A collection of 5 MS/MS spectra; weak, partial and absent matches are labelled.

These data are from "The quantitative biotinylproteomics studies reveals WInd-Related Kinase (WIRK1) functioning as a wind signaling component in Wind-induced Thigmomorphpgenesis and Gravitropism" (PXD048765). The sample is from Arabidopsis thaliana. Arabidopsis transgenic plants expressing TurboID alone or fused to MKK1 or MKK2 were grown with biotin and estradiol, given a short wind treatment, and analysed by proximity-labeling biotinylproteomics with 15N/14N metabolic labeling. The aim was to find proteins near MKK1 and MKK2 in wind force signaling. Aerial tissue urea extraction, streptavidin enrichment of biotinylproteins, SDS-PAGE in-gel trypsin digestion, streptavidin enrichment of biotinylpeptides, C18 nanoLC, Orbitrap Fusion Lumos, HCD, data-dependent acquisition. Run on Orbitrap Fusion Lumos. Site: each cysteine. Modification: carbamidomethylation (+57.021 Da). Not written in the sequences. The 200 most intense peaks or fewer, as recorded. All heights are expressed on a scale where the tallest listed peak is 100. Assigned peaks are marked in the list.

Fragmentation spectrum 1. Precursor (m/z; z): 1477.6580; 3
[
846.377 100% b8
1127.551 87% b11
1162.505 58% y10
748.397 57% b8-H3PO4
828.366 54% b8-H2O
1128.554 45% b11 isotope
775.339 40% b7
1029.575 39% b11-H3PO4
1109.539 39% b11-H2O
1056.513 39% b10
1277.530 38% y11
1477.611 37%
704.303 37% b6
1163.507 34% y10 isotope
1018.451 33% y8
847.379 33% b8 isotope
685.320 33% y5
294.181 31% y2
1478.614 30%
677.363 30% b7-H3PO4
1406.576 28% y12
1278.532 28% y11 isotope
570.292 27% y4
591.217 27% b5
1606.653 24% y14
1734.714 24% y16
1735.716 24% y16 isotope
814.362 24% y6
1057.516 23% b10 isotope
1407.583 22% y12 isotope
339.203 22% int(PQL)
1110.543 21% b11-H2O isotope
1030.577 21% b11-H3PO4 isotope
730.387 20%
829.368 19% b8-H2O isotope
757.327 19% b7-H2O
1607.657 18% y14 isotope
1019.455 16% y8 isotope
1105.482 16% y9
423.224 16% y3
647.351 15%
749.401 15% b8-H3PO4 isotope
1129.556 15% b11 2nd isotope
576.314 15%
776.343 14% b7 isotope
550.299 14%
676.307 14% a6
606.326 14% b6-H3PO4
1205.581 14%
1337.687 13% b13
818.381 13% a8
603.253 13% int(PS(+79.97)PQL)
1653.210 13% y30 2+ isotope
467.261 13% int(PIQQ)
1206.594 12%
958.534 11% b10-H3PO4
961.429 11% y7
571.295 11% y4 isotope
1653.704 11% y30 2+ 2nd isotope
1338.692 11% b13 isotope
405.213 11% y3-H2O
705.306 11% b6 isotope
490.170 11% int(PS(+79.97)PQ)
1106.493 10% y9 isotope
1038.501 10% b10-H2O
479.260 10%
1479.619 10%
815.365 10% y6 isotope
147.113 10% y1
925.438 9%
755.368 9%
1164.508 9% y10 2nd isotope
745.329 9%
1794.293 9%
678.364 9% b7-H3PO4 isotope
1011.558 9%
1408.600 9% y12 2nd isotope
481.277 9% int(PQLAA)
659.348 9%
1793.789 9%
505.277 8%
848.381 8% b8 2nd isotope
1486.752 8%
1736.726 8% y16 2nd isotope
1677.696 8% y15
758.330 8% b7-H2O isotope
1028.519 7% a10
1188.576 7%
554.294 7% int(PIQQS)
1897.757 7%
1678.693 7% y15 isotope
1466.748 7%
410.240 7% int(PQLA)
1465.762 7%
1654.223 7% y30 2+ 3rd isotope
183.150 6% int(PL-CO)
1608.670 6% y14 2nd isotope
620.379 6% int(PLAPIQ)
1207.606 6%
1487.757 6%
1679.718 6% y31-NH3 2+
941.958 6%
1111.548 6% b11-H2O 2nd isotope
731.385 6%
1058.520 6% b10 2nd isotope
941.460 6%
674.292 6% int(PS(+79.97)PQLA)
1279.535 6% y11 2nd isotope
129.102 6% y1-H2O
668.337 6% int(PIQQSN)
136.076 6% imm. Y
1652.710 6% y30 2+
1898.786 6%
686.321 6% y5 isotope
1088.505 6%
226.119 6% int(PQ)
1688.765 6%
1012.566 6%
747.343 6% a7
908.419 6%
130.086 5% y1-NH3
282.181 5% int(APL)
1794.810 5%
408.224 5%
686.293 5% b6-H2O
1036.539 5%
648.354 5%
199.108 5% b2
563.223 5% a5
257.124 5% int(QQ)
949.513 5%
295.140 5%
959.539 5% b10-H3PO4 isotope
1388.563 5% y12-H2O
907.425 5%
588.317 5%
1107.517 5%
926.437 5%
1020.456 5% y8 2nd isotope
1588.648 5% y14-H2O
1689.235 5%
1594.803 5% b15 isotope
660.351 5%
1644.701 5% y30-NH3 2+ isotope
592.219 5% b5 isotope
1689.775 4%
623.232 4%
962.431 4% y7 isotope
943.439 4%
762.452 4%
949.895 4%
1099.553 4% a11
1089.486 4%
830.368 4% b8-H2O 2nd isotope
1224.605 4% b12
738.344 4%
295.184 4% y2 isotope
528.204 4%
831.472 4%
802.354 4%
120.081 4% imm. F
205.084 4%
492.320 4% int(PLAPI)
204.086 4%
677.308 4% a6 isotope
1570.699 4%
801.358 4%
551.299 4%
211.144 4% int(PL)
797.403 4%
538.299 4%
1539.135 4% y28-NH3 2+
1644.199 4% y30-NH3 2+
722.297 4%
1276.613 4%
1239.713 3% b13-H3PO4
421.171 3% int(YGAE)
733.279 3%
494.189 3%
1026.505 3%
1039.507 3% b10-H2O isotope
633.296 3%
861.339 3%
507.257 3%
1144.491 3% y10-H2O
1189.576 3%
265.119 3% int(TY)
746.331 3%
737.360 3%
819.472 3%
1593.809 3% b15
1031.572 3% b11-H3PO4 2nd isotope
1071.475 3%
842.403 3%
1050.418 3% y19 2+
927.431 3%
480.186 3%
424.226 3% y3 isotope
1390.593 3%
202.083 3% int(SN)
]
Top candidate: TPS(+79.97)PQLAAPLAPIQQSNSSTYVSDYGAEAEDGSGFEDFEFK - fairly confident
Measured neutral mass: 4429.952 Da; Residues whose order the peaks leave open: T1-P2, S3-Q5, P9-L10, S16-V22, S23-Y25, E28-A29

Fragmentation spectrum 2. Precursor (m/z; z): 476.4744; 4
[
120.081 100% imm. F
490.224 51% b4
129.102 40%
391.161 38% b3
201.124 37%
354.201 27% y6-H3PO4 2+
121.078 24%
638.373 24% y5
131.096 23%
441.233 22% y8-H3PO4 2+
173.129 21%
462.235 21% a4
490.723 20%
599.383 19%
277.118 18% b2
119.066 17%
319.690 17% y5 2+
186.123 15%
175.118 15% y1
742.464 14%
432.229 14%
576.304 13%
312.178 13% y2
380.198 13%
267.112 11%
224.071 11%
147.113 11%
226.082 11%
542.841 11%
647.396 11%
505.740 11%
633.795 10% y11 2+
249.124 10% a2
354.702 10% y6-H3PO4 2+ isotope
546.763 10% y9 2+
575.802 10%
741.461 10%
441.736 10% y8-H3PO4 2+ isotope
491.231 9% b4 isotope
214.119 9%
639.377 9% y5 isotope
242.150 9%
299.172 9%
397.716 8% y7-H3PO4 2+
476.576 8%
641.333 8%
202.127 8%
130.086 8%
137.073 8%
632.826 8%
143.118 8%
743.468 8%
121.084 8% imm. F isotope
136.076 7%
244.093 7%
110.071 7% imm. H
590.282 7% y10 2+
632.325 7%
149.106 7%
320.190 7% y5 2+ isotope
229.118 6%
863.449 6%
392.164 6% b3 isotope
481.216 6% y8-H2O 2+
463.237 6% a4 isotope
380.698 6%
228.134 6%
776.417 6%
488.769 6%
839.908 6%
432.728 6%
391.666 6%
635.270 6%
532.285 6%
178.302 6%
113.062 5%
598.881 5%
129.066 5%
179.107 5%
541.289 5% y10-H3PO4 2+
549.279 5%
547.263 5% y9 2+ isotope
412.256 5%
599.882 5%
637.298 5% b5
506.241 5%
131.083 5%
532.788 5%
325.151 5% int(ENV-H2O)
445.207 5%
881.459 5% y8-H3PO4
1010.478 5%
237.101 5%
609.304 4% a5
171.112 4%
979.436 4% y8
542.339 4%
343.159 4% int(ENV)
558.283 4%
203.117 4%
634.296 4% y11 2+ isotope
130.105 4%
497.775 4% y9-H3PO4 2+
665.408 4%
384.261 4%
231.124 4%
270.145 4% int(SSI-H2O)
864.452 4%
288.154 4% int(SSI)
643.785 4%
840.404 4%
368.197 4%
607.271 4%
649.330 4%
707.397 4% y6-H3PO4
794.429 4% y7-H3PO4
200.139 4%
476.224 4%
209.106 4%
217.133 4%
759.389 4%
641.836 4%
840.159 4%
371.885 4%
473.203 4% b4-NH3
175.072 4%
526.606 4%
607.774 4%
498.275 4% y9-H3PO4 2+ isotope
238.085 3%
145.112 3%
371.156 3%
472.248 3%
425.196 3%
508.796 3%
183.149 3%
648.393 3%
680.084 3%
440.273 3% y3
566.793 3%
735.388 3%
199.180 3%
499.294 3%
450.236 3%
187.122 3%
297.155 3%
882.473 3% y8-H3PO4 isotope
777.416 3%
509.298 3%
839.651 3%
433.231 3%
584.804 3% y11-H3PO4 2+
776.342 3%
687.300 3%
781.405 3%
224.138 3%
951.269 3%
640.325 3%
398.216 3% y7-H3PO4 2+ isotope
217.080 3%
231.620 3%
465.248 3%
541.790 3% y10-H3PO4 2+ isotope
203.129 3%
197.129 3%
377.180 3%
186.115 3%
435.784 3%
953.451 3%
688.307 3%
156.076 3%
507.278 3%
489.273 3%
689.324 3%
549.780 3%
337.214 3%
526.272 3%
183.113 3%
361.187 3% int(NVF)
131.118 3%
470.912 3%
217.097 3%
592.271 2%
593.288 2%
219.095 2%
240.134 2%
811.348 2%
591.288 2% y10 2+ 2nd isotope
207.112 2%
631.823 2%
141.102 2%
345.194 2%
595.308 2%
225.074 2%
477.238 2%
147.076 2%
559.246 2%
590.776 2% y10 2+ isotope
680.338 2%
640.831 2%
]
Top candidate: FENVFSSISSS(+79.97)PTKHR - fairly confident
Measured neutral mass: 1901.868 Da; Residues whose order the peaks leave open: F1-E2, S9-S11, P12-T13

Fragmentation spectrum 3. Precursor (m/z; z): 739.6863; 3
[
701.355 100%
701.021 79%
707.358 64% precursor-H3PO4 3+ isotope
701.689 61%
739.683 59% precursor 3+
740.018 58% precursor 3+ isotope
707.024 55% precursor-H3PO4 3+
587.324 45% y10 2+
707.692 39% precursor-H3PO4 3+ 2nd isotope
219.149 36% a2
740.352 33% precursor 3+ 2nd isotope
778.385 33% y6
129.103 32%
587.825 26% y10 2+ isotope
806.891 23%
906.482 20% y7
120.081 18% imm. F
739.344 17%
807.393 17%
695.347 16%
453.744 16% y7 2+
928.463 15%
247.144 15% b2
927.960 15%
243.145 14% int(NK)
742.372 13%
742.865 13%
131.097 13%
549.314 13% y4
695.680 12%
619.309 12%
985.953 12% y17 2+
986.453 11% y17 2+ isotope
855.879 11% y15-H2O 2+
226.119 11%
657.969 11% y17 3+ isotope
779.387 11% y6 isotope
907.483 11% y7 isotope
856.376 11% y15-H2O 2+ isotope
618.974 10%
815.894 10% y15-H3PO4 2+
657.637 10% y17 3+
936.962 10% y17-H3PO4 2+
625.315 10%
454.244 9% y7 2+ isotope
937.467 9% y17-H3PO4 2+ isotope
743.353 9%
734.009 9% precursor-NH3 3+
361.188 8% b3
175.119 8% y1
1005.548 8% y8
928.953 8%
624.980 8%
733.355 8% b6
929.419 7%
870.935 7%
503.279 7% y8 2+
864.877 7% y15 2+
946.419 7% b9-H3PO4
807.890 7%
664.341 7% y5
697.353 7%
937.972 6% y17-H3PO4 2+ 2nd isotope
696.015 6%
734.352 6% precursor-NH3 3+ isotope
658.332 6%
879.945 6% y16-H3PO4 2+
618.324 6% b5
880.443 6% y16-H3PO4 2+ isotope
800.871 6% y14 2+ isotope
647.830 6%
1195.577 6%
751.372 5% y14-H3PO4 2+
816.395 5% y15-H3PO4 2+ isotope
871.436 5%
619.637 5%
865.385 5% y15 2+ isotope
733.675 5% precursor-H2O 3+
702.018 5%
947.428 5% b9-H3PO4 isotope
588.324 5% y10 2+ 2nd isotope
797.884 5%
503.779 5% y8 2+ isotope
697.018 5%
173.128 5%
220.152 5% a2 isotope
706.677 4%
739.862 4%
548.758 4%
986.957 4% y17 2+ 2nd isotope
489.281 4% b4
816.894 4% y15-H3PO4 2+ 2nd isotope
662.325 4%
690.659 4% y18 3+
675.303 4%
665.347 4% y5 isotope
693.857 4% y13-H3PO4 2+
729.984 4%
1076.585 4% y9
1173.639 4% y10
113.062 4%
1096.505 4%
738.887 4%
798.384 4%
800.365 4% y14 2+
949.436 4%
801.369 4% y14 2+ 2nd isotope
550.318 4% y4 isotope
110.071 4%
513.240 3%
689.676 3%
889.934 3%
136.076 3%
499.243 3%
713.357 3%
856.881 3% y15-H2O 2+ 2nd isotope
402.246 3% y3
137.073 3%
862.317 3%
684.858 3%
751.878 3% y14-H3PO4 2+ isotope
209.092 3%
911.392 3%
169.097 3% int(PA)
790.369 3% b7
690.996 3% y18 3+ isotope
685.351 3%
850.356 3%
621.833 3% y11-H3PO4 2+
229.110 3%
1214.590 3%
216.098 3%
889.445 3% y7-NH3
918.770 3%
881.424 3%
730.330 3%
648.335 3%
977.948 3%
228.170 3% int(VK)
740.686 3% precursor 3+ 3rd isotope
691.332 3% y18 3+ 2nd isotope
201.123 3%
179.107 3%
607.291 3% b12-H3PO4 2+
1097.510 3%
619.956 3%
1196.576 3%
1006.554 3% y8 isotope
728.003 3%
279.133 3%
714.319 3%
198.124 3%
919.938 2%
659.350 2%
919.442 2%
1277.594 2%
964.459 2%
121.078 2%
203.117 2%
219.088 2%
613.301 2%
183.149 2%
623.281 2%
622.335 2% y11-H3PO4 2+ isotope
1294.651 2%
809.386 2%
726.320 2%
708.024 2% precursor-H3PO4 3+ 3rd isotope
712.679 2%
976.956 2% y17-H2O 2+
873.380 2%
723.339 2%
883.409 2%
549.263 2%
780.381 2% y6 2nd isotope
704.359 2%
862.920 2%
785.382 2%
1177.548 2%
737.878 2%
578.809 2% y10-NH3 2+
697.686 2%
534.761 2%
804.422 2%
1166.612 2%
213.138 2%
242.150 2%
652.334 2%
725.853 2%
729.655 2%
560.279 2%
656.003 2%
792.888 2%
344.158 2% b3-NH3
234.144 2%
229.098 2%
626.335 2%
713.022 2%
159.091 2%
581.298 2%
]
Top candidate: FVNKEDGSS(+79.97)PAVKNDFINR - fairly confident; or FVNKEDGS(+79.97)SPAVKNDFINR - doubtful
Measured neutral mass: 2216.037 Da; Residues whose order the peaks leave open: S8-S9, I17-N18

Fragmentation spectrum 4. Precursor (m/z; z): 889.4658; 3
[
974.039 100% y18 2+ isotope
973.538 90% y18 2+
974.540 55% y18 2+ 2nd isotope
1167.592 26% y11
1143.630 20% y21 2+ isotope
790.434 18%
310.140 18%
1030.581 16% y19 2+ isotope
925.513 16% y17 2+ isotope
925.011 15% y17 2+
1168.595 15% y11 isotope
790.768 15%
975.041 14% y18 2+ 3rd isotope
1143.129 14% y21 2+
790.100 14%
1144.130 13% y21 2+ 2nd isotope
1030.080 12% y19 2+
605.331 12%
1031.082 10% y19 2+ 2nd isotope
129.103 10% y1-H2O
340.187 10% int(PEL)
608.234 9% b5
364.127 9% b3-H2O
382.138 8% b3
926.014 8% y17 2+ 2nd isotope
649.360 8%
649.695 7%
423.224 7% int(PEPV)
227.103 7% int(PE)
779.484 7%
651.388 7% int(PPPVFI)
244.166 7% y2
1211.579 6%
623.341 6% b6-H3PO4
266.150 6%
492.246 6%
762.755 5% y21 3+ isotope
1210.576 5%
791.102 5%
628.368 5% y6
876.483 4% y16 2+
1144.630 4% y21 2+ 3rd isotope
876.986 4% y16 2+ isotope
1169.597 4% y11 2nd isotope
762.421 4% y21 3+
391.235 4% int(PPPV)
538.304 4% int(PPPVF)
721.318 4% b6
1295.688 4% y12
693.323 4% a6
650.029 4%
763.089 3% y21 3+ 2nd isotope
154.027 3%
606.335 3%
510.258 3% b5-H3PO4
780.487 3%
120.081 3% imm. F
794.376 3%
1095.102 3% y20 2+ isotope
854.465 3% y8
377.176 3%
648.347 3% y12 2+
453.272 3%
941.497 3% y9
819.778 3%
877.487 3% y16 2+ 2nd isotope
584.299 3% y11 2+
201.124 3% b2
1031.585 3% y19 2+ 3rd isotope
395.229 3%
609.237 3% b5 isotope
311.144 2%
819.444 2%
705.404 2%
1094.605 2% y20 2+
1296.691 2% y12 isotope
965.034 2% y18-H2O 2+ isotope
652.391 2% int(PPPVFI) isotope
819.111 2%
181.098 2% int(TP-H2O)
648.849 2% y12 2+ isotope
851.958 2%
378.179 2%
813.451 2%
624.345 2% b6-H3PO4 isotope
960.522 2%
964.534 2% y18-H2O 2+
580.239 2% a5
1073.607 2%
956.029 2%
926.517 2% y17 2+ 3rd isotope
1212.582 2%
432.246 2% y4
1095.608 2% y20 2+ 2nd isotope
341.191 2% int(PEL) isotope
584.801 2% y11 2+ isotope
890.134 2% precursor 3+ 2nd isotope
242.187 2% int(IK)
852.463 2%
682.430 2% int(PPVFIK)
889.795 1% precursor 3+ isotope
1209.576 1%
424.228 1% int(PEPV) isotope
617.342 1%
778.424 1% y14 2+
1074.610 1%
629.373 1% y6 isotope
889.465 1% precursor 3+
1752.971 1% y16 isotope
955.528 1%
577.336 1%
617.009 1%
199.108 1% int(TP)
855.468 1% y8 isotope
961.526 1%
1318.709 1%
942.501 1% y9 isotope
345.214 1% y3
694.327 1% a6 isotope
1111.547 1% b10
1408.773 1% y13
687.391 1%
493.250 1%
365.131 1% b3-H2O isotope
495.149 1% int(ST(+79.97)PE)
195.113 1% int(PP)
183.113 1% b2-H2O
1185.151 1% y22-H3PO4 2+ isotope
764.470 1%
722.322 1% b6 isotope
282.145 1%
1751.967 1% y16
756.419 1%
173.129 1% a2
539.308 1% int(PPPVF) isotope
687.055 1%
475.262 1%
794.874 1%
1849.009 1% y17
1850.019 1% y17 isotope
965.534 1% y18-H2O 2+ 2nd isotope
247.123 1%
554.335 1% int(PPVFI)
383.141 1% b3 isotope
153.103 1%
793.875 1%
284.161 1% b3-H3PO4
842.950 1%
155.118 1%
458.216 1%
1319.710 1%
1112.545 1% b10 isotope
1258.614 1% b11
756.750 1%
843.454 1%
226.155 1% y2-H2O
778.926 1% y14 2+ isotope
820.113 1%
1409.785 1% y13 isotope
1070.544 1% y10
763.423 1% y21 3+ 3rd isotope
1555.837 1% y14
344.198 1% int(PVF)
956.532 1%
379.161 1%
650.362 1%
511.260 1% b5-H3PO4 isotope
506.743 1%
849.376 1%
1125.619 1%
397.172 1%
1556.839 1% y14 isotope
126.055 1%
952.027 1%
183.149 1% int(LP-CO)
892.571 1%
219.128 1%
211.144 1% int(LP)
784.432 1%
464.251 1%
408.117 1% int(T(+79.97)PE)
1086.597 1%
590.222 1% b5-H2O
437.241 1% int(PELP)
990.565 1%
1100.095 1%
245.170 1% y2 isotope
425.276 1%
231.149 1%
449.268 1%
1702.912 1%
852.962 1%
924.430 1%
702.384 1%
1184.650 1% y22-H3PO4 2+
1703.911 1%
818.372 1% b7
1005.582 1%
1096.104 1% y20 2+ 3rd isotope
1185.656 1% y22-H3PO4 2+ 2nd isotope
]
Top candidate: IST(+79.97)PELPPPVFIKPESPEPVSTPK - leaning; or IS(+79.97)TPELPPPVFIKPESPEPVSTPK - doubtful
Measured neutral mass: 2665.376 Da

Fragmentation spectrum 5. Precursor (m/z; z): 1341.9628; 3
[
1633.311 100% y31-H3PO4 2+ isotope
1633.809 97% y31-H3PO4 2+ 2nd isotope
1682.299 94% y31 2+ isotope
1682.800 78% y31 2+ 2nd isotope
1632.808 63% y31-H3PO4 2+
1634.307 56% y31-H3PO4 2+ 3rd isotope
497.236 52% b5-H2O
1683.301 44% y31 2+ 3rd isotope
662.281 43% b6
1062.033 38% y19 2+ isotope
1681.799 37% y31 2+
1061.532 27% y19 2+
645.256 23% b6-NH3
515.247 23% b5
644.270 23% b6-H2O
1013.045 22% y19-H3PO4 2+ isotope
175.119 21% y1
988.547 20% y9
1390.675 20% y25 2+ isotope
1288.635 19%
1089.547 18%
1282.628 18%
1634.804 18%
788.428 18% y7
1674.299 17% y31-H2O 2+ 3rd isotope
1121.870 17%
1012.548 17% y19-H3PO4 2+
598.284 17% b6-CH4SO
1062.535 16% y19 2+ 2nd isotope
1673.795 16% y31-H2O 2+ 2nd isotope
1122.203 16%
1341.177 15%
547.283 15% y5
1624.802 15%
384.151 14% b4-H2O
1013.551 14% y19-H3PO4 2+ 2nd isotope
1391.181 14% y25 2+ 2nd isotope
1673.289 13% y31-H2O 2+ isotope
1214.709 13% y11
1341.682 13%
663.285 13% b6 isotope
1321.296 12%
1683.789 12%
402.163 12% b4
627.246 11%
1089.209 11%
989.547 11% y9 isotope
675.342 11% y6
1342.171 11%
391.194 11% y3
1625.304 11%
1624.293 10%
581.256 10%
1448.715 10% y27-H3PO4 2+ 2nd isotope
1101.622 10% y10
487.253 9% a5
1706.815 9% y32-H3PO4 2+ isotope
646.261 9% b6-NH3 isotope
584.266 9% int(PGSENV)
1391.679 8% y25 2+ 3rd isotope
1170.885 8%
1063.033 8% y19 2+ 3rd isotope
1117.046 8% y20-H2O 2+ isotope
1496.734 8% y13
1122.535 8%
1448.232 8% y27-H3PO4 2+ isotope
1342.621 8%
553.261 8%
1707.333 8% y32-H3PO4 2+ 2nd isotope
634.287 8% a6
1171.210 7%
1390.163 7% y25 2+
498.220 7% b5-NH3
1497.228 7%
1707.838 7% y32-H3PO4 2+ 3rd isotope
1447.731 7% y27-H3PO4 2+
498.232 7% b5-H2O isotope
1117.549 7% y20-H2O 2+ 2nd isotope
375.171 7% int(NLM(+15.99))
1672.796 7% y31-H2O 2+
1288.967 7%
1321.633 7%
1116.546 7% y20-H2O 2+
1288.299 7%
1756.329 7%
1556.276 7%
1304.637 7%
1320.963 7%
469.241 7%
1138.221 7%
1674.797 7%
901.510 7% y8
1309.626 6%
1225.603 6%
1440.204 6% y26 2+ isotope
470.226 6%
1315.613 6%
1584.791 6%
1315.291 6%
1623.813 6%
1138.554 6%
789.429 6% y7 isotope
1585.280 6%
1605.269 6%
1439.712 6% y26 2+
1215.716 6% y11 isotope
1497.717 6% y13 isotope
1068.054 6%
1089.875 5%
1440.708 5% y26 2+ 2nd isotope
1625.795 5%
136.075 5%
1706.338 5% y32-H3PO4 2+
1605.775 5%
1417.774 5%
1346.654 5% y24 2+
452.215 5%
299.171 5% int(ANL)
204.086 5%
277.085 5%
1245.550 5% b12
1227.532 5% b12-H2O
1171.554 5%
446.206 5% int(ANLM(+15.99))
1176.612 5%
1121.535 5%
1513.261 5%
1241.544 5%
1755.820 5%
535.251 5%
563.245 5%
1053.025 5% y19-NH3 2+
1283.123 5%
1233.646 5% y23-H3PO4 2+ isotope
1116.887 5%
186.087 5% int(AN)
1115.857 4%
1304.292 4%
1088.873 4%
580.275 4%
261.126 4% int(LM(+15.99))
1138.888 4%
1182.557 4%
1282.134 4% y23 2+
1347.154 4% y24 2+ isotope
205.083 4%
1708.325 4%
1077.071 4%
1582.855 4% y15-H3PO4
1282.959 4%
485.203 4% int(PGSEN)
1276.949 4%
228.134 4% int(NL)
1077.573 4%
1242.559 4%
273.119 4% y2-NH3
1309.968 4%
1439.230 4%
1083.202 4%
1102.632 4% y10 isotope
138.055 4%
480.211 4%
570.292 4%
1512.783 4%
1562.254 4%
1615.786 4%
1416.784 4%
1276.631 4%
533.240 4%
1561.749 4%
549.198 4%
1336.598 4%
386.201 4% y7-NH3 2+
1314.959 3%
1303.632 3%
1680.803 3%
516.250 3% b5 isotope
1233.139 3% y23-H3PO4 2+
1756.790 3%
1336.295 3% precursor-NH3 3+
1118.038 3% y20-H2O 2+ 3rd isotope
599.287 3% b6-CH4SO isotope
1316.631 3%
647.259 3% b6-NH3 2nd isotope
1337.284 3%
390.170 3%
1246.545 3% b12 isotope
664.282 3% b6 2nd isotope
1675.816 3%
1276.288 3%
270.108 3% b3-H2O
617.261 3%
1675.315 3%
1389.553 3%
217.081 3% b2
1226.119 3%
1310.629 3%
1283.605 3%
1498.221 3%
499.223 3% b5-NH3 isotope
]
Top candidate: ESANLM(+15.99)PGSENVSENAQQPTRSPSS(+79.97)DLLSILQGVTDR - doubtful; or ESANLM(+15.99)PGSENVSENAQQPTRS(+79.97)PSSDLLSILQGVTDR - doubtful; or ESANLM(+15.99)PGSENVSENAQQPTRSPS(+79.97)SDLLSILQGVTDR - doubtful
Measured neutral mass: 4022.867 Da